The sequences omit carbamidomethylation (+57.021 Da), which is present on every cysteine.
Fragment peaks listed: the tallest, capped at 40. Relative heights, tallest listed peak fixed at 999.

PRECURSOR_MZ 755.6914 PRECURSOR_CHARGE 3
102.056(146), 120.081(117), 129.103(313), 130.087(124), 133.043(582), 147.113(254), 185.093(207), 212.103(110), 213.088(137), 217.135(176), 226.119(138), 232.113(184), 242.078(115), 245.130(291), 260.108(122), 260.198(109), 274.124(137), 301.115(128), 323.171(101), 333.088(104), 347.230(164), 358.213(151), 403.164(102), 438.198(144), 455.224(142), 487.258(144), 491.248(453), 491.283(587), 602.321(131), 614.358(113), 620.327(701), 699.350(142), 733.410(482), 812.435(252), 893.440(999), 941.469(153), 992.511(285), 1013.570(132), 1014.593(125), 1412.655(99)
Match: DPNKPFIEN(+0.98)GCVCIEGSSIK
Chance of being right: 0.95
Chemical formula: C96H153N25O34S2
Calculated mass: 2264.0453 Da
Error: +3.1 ppm
Bond coverage: 13 of 19
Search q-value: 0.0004
Protein match: Selenium metabolism protein SsnA (HMPREF9195_02063, A0AA87NQC9)
Measured neutral mass: 2264.052 Da
Order not fixed by the main ion series: D1-P2, N3-K4, P5-F6, N9-C11, G16-S17
Annotated peaks: 102.056 = E immonium | 120.081 = F immonium | 129.103 = y1-H2O | 130.087 = y1-NH3 | 133.043 = C(cam) immonium | 147.113 = y1 | 185.093 = a2 | 212.103 = int(PN) | 213.088 = b2 | 217.135 = int(PF-CO) | 232.113 = int(CV-CO) | 245.130 = int(PF) | 260.108 = int(CV) | 260.198 = y2 | 274.124 = int(CI) | 333.088 = int(N(+0.98)GC) | 347.230 = y3 | 358.213 = int(PFI) | 403.164 = int(CIE) | 438.198 = b4-NH3 | 455.224 = b4 | 487.258 = int(PFIE) | 491.283 = y5 | 602.321 = y6-H2O | 620.327 = y6 | 699.350 = b6 | 733.410 = y7 | 812.435 = b7 | 893.440 = y8 | 941.469 = b8 | 992.511 = y9

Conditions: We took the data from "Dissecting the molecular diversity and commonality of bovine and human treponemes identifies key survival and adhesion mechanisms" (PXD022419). Experimental condition: material: cell pellet. Enzymatic digestion was performed using trypsin. The data come from Q Exactive.